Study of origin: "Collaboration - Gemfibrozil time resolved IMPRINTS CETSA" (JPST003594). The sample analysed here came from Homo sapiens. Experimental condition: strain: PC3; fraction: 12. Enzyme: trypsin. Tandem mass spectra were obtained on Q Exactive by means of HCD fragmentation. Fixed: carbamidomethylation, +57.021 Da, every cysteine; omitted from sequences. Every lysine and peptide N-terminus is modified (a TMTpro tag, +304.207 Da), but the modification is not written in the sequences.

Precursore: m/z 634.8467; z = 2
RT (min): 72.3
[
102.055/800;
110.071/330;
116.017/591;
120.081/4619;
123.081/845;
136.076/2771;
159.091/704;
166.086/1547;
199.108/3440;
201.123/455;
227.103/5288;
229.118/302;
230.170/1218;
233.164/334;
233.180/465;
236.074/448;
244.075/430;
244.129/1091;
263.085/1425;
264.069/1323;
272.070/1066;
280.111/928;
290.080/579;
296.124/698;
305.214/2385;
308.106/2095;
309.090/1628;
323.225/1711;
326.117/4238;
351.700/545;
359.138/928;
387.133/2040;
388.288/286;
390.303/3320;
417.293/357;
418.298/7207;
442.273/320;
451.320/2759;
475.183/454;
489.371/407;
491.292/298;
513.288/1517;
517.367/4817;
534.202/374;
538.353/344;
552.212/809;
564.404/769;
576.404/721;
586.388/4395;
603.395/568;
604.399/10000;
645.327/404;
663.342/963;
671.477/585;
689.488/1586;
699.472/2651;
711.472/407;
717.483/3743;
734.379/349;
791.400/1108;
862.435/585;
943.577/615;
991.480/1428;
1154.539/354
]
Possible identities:
1. IVSLPECF: 99%
Modifications: only the fixed ones
Formula: C52[13C]7H94N10[15N]2O16S
Calculated monoisotopic mass: 1267.6807 Da
Mass error: -1.5 ppm
Protein: Omega-amidase NIT2 (NIT2, Q9NQR4)
Species: Homo sapiens
Precursor neutral mass: 1267.679 Da
What each peak is:
imm E: 102.055
imm F: 120.081
y1: 166.086
int(PE-CO): 199.108
int(SL): 201.123
int(PE): 227.103
int(EC-H2O): 272.070
int(EC): 290.080
whole tag: 305.214
y2-H2O: 308.106
y2: 326.117
int(PEC): 387.133
a1: 390.303
b1: 418.298
a2: 489.371
b2: 517.367
y4-H2O: 534.202
y4: 552.212
a3: 576.404
b3-H2O: 586.388
b3: 604.399
a4: 689.488
b4-H2O: 699.472
b4: 717.483
b6: 943.577